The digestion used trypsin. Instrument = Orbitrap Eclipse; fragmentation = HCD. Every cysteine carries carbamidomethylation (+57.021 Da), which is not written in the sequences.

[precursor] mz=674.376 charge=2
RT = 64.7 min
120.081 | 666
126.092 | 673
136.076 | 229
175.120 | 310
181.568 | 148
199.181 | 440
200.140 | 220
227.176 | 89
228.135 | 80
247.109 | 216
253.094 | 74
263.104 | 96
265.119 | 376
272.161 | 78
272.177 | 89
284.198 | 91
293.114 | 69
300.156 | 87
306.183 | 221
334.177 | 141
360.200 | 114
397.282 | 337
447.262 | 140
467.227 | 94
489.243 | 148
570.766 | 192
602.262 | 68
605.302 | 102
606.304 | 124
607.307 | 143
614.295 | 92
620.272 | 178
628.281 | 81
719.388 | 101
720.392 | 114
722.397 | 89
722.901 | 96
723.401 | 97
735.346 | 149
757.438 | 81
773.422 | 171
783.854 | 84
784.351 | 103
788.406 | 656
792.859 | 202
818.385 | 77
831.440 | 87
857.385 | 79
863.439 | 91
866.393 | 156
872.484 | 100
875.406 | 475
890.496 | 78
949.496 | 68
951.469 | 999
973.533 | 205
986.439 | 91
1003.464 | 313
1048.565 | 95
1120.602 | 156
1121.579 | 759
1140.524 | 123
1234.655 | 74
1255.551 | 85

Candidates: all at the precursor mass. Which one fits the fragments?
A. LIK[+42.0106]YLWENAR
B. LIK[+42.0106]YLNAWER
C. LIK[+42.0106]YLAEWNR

The answer is A, LIK[+42.0106]YLWENAR.

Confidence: confident
What each peak is: 175.120 is y1; 360.200 is y3; 489.243 is y4; 788.406 is y6; 951.469 is y7; 1121.579 is y8; 1234.655 is y9; 227.176 is b2; 397.282 is b3; 199.181 is a2; 447.262 is internal IK[+42.0106]Y; 126.092 is Imm-K(ac)-NH3; 136.076 is Imm-Y
Likely also present: EYFDTLDHQGGFFYER/3 at m/z 675.30, with 293.114 is b2; 467.227 is y3; 614.295 is y4; 818.385 is y6; 875.406 is y7; 1003.464 is y8; 1140.524 is y9; 1255.551 is y10